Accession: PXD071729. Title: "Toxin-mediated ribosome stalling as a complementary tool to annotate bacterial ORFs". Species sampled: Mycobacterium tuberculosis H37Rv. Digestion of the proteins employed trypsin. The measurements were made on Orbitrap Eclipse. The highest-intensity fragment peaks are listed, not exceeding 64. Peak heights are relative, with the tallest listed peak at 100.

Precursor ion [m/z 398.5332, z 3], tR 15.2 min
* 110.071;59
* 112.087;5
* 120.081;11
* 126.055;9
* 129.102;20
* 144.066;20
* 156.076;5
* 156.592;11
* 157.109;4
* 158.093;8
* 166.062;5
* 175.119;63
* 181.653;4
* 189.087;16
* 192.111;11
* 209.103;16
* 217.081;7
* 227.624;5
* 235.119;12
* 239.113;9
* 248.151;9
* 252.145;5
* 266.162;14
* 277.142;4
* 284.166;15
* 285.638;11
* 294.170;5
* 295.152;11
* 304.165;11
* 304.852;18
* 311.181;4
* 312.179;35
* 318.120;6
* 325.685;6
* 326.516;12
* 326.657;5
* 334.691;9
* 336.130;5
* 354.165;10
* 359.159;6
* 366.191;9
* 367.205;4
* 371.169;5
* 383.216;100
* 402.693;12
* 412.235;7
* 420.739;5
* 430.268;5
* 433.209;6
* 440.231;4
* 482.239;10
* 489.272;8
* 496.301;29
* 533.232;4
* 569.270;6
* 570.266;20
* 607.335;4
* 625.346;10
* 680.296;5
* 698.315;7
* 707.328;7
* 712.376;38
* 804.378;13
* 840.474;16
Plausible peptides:
* NFKPHHEER [99%]
Modified residues: none
Monoisotopic mass: 1192.5738 Da
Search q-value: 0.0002
Source protein: Putative S-adenosyl-L-methionine-dependent methyltransferase Rv0726c (Rv0726c, P9WFI7)
Protein's organism: Mycobacterium tuberculosis
Marked peaks: 175.119: y1, 304.165: y2, 433.209: y3, 570.266: y4, 285.638: y4(2+), 707.328: y5, 354.165: y5(2+), 804.378: y6, 402.693: y6(2+), 157.109: y1-H2O, 158.093: y1-NH3, 110.071: Imm-H, 112.087: Imm-R-NH3, 120.081: Imm-F
Likely interfering peptide: DTHKSEIAHR (3+, m/z 398.54): 217.081: b2, 312.179: y2, 383.216: y3, 482.239: b4, 496.301: y4, 569.270: b5, 625.346: y5, 698.315: b6, 712.376: y6, 840.474: y7